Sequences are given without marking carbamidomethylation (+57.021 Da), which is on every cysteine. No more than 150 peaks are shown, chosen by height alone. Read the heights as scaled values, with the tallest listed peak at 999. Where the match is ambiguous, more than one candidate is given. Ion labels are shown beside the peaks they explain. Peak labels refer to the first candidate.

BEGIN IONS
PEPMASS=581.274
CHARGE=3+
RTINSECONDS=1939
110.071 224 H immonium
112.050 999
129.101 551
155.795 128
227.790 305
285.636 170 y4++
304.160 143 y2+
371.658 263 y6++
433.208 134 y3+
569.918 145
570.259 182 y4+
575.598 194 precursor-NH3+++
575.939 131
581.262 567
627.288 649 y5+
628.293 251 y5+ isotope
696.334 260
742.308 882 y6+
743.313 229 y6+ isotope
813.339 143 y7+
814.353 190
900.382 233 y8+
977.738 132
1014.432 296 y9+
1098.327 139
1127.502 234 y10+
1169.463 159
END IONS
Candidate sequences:
1. KDENKLNSAN(+0.98)GHEER, secure, 99%
Elemental formula: C69H112N24O29 | Backbone bonds with an ion: 9 of 14 | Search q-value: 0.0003 | Precursor neutral mass: 1740.800 Da | Residues the ladder does not order: K1-K5, E14-R15

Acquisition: The sample originates from Mus musculus. Enzymatic digestion was performed using trypsin. Fragmentation: HCD; instrument: Orbitrap Exploris 480.